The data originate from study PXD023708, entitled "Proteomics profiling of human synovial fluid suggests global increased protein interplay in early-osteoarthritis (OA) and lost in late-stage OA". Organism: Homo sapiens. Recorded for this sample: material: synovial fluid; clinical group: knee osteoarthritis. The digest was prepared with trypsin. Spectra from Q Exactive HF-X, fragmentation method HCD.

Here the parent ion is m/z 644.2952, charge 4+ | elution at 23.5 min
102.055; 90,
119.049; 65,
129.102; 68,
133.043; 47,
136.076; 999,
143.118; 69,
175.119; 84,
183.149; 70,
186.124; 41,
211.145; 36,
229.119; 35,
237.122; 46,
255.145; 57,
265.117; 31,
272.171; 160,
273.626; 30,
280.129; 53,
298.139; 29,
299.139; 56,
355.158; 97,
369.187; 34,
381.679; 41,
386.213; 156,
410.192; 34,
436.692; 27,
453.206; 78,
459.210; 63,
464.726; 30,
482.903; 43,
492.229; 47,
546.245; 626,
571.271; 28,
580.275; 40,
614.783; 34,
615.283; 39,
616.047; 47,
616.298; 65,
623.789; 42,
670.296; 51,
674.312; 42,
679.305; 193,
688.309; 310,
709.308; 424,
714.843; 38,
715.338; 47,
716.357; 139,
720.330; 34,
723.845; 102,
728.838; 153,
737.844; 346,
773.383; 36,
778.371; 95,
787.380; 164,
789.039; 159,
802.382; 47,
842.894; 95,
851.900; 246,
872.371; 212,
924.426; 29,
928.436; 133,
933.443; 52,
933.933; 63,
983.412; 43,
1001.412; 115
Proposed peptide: EK[Carbamidomethyl]TKEEYGHSEVVEYYC[Carbamidomethyl]NPR, very low, 35% or EKTK[Carbamidomethyl]EEYGHSEVVEYYC[Carbamidomethyl]NPR, very low, 20% or [Carbamidomethyl]-EKTKEEYGHSEVVEYYC[Carbamidomethyl]NPR, very low, 10%
Annotation (top candidate): y1 +R (175.119) | y2 +P (272.171) | y3 +N (386.213) | y4 +C[Carbamidomethyl] (546.245) | y4^2+ (273.626) | y5 +Y (709.308) | y5^2+ (355.158) | y6 +Y (872.371) | y6^2+ (436.692) | y7 +E (1001.412) | b9^2+ (580.275) | b10^2+ +S (623.789) | b11^2+ +E (688.309) | b11^3+ (459.210) | b12^2+ +V (737.844) | b12^3+ (492.229) | b13^2+ +V (787.380) | b14^2+ +E (851.900) | y2-NH3 (255.145) | y3-NH3 (369.187) | y7-H2O (983.412) | b2-NH3 (298.139) | b9-H2O^2+ (571.271) | b10-H2O^2+ (614.783) | b11-H2O^2+ (679.305) | b12-H2O^2+ (728.838) | b13-H2O^2+ (778.371) | b14-H2O^2+ (842.894) | b15-H2O^2+ (924.426) | a1 (102.055) | internal EV (229.119) | internal HSEV (453.206) | C(cam) immonium (133.043) | Y immonium (136.076) | b10-H2O^2+ isotope (615.283)